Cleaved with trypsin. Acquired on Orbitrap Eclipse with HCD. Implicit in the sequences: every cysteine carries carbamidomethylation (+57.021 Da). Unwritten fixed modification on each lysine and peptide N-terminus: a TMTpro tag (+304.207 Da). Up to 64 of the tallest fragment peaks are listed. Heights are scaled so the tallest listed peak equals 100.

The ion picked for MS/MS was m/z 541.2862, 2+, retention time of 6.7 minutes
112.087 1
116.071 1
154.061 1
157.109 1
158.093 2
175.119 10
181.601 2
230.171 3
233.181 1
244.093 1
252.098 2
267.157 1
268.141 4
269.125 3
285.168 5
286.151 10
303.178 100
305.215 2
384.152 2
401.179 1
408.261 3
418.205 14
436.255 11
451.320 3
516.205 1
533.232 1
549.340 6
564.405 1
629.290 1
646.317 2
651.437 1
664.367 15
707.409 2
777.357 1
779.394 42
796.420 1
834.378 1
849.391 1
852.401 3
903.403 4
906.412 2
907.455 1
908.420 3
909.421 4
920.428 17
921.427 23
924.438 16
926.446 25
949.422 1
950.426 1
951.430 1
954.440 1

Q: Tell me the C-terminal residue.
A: R = arginine.

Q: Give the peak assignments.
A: y1 +R = 175.119, y3 +AG = 303.178, y4 +D = 418.205, y5 +D = 533.232, y6 +I = 646.317, b1 +M = 436.255, b2 +I = 549.340, b3 +D = 664.367, b4 +D = 779.394, b6 +AG = 907.455, y1-H2O = 157.109, y1-NH3 = 158.093, y3-H2O = 285.168, y3-NH3 = 286.151, y4-NH3 = 401.179, y5-NH3 = 516.205, y6-NH3 = 629.290, a1 = 408.261, int. DAG = 244.093, imm R-NH3 = 112.087, tag ion = 305.215

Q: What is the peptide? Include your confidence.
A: MIDDAGR, very high, 98%

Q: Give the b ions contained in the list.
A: b1, b2, b3, b4 and b6.

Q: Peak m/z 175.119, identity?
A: Ion y1 is the peak at m/z 175.119: the last residue (R), charge 1+.